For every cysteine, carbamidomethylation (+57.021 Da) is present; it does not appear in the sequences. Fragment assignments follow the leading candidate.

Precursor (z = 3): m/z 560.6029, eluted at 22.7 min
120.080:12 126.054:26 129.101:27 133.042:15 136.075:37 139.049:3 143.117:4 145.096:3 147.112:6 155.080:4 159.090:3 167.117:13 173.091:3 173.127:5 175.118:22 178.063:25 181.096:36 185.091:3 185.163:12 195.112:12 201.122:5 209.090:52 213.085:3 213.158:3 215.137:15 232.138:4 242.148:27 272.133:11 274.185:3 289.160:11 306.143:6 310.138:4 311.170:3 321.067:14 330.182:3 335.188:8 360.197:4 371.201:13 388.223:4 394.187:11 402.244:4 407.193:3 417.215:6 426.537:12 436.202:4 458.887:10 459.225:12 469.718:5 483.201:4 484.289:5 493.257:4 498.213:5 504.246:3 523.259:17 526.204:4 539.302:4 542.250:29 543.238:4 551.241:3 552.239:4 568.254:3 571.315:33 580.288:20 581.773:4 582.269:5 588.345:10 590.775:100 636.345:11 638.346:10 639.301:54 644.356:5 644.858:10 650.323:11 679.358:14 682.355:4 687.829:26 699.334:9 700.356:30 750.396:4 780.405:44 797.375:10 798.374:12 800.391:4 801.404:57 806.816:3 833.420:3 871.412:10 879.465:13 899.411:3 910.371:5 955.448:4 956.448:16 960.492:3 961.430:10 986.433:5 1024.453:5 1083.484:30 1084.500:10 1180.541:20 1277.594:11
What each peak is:
133.042 C(cam) immonium
175.118 y1
181.096 a2
209.090 b2
274.185 y2
306.143 b3
310.138 int. PPD
402.244 y3
458.887 y12+++
459.225 y12+++ isotope
539.302 y4
542.250 y9++
581.773 y10-H2O++
582.269 y10-NH3++
590.775 y10++
639.301 y11++
687.829 y12++
699.334 y5
871.412 y7
986.433 y8
1083.484 y9
1180.541 y10
1277.594 y11
Suggested sequence: (pyro)-QPPPPPPDATCHQVR
Reliability: 99%
Modifications: cyclisation to pyroglutamate on the N-terminus; Chemical formula: C73H110N22O22S; Calculated mass: 1678.7886 Da; Cleavages seen: 12 of 14; Protein match: Glypican-3 (GPC3, P51654); Residues: 25-39; Organism: Homo sapiens; Observed mass: 1678.787 Da

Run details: The biological source of the sample is Homo sapiens. Urine proteins processed on an MStern blot membrane plate, digested, analysed by LC-MS/MS on a Q Exactive with a 75 min gradient in DDA mode, 4 ul injection. Conditions of this sample: material: urine; method: MStern blot, Q Exactive, 75 min gradient, DDA. Fragmented using HCD.